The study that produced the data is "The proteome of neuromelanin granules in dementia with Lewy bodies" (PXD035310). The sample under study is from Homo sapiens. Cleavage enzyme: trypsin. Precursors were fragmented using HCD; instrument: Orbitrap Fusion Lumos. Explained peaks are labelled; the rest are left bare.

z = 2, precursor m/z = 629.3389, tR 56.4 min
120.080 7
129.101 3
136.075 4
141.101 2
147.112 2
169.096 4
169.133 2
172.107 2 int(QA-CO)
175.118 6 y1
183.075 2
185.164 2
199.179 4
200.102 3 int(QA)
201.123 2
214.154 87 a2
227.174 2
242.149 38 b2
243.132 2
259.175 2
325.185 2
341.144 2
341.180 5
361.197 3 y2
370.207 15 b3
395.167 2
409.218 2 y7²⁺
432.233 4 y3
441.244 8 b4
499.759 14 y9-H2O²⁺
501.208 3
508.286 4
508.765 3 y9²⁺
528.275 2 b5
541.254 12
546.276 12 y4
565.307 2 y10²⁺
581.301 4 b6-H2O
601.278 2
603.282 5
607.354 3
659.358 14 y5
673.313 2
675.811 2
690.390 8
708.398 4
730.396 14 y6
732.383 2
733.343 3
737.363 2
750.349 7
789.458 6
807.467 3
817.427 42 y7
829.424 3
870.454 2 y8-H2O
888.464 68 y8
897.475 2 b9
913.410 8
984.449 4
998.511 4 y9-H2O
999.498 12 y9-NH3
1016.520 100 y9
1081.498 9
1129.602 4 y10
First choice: [Carbamidomethyl]-ALQASALNAWR [75%]